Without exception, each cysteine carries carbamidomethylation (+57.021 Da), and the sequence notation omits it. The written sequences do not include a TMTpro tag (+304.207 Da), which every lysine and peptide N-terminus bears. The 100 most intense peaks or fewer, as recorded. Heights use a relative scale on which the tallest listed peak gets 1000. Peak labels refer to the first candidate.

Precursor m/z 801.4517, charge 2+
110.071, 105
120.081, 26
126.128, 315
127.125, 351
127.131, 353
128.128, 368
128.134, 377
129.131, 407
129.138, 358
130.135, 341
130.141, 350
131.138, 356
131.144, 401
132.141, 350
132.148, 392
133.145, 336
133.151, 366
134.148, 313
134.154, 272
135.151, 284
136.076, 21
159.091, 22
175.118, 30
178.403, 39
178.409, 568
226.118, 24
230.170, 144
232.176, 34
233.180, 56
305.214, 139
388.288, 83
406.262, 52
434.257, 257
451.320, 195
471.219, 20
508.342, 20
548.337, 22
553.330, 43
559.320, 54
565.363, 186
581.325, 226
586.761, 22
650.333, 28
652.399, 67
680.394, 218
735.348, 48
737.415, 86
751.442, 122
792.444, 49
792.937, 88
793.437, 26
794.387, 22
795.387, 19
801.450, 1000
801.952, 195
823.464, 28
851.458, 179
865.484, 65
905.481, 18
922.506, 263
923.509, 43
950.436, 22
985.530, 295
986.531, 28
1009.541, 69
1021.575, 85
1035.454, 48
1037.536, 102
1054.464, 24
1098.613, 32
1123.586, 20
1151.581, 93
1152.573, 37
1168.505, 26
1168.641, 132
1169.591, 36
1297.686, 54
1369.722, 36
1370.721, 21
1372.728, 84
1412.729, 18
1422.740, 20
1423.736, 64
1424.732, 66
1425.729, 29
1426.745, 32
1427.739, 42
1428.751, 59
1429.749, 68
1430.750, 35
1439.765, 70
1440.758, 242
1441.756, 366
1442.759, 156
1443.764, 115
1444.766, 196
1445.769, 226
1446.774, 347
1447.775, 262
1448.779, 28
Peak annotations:
m/z 451.32: y1
m/z 565.36: y2
m/z 751.44: y3
m/z 865.48: y4
m/z 922.51: y5
m/z 1021.58: y6
m/z 1168.64: y7
m/z 434.26: b1
m/z 581.33: b2
m/z 680.39: b3
m/z 737.42: b4
m/z 851.46: b5
m/z 1037.54: b6
m/z 1151.58: b7
m/z 548.34: y2-NH3
m/z 905.48: y5-NH3
m/z 406.26: a1
m/z 553.33: a2
m/z 652.40: a3
m/z 823.46: a5
m/z 1009.54: a6
m/z 1123.59: a7
m/z 792.44: precursor-H2O²⁺
m/z 792.94: precursor-NH3²⁺
m/z 801.45: precursor²⁺
m/z 120.08: Imm-F
m/z 159.09: Imm-W
m/z 305.21: cleaved tag
m/z 126.13: tag reporter
m/z 127.13: tag reporter
m/z 127.13: tag reporter
m/z 128.13: tag reporter
m/z 128.13: tag reporter
m/z 129.13: tag reporter
m/z 129.14: tag reporter
m/z 130.14: tag reporter
m/z 130.14: tag reporter
m/z 131.14: tag reporter
m/z 131.14: tag reporter
m/z 132.14: tag reporter
m/z 132.15: tag reporter
m/z 133.15: tag reporter
m/z 133.15: tag reporter
m/z 134.15: tag reporter
m/z 134.15: tag reporter
m/z 135.15: tag reporter
m/z 793.44: precursor-NH3²⁺ iso1
m/z 801.95: precursor²⁺ iso1
m/z 923.51: y5 iso1
Likeliest peptide: EFVGNWNK, almost certain
Modified residues: only the fixed ones; Monoisotopic mass: 1600.8859 Da; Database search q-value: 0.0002; Protein match: Lactadherin (MFGE8, Q08431); Species: Homo sapiens; Neutral mass: 1600.889 Da; Residues whose order the peaks leave open: none

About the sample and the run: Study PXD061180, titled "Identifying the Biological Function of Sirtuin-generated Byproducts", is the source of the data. The sample is from Homo sapiens. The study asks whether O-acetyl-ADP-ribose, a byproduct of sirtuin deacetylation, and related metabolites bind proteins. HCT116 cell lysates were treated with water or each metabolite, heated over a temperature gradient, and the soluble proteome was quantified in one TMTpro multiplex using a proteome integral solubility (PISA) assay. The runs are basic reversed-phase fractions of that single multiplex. Experimental condition: strain: HCT116; material: cell lysate; extract: soluble fraction after 48-58 °C heat gradient; multiplexed treatments: water control, O-acetyl-ADP-ribose, ADP-ribose, nicotinamide, NAD, AMP (1 mM each). Peptides were generated by digestion with trypsin. Note that the data were acquired on Orbitrap Fusion Lumos with HCD fragmentation.